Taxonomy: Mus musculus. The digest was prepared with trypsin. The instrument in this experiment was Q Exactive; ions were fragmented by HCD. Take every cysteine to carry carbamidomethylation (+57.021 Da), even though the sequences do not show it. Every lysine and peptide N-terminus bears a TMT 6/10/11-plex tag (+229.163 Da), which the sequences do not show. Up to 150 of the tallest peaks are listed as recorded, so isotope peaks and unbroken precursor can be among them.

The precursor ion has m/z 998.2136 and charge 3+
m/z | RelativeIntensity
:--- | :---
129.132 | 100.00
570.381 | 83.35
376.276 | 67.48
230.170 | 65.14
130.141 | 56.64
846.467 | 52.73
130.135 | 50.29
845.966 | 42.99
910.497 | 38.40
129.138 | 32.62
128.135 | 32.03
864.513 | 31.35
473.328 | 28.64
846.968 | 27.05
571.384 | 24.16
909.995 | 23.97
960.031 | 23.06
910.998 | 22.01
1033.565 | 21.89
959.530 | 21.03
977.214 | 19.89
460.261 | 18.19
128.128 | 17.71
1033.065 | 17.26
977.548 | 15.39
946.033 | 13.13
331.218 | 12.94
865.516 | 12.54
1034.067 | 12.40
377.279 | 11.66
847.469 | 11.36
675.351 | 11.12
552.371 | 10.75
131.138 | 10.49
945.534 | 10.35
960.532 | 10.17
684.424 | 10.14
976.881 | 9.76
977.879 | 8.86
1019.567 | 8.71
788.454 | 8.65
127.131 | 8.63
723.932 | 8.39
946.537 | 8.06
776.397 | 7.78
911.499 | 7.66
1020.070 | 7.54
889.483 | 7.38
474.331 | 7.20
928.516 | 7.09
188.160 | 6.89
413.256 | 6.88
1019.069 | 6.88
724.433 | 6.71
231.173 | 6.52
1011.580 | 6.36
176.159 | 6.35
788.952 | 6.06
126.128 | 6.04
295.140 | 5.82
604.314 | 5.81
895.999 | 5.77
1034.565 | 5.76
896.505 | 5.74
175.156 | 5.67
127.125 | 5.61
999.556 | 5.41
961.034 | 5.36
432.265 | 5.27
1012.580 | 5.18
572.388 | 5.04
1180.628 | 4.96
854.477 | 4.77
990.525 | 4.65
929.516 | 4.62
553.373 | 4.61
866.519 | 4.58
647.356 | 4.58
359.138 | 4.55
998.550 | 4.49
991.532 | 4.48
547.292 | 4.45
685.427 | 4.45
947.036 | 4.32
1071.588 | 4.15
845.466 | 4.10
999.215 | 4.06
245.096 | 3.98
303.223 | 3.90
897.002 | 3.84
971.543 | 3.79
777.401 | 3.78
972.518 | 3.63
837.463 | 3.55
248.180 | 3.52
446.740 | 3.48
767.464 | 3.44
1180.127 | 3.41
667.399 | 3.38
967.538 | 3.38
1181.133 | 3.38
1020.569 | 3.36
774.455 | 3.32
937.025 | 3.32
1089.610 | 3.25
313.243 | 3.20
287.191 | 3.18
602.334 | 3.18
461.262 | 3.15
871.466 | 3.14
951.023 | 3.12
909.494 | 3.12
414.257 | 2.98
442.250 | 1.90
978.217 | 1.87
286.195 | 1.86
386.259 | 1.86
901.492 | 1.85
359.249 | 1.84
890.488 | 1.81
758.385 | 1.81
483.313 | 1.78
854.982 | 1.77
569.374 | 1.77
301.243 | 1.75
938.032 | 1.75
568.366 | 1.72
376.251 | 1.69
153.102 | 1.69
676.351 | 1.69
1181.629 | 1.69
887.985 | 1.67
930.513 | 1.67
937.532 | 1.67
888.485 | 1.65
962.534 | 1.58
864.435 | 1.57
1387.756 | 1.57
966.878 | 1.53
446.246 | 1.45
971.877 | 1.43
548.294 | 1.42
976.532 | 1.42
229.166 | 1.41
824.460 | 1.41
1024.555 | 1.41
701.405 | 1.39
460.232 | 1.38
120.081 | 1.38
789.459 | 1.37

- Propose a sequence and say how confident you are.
  * TESGATLTVKEDQVFPM[Oxidation]NPPK (prob. 0.99)

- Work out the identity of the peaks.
  376.276 (y(1)+), 473.328 (y(2)+), 570.381 (y(3)+), 684.424 (y(4)+), 928.516 (y(6)+), 331.218 (b(1)+), 460.261 (b(2)+), 547.292 (b(3)+), 604.314 (b(4)+), 675.351 (b(5)+), 776.397 (b(6)+), 889.483 (b(7)+), 990.525 (b(8)+), 723.932 (b(10)++), 788.454 (b(11)++), 845.966 (b(12)++), 909.995 (b(13)++), 959.530 (b(14)++), 1033.065 (b(15)++), 359.249 (y(1)-NH3+), 552.371 (y(3)-H2O+), 667.399 (y(4)-NH3+), 767.464 (y(5)-CH4SO+), 864.513 (y(6)-CH4SO+), 1011.580 (y(7)-CH4SO+), 442.250 (b(2)-H2O+), 758.385 (b(6)-H2O+), 871.466 (b(7)-H2O+), 972.518 (b(8)-H2O+), 1071.588 (b(9)-H2O+), 951.023 (b(14)-NH3++), 1024.555 (b(15)-NH3++), 303.223 (a(1)+), 432.265 (a(2)+), 647.356 (a(5)+), 962.534 (a(8)+), 976.881 (parent-CH4SO+++), 245.096 (PM[Oxidation] internal), 359.138 (PM[Oxidation]N internal), 602.334 (KED internal), 701.405 (VKED internal), 120.081 (imm(F)), 230.170 (tag ion), 126.128 (reporter), 127.125 (reporter), 127.131 (reporter), 128.128 (reporter), 128.135 (reporter), 129.132 (reporter), 129.138 (reporter), 130.135 (reporter), 130.141 (reporter), 131.138 (reporter), 231.173 (tag ion M+1), 377.279 (y(1)+ M+1), 461.262 (b(2)+ M+1), 474.331 (y(2)+ M+1), 548.294 (b(3)+ M+1), 553.373 (y(3)-H2O+ M+1), 571.384 (y(3)+ M+1), 572.388 (y(3)+ M+2), 676.351 (b(5)+ M+1), 685.427 (y(4)+ M+1), 724.433 (b(10)++ M+1), 777.401 (b(6)+ M+1), 788.952 (b(11)++ M+1), 789.459 (b(11)++ M+2), 846.467 (b(12)++ M+1), 846.968 (b(12)++ M+2), 847.469 (b(12)++ M+3), 865.516 (y(6)-CH4SO+ M+1), 866.519 (y(6)-CH4SO+ M+2), 890.488 (b(7)+ M+1), 910.497 (b(13)++ M+1), 910.998 (b(13)++ M+2), 911.499 (b(13)++ M+3), 929.516 (y(6)+ M+1), 930.513 (y(6)+ M+2), 960.031 (b(14)++ M+1), 960.532 (b(14)++ M+2), 961.034 (b(14)++ M+3), 977.214 (parent-CH4SO+++ M+1), 977.548 (parent-CH4SO+++ M+2), 977.879 (parent-CH4SO+++ M+3), 991.532 (b(8)+ M+1), 1012.580 (y(7)-CH4SO+ M+1), 1033.565 (b(15)++ M+1), 1034.067 (b(15)++ M+2), 1034.565 (b(15)++ M+3)

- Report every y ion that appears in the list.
  y1, y2, y3, y4 and y6.

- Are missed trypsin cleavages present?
  1, located after K10.

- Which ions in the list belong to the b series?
  b1, b2, b3, b4, b5, b6, b7, b8, b10, b11, b12, b13, b14 and b15.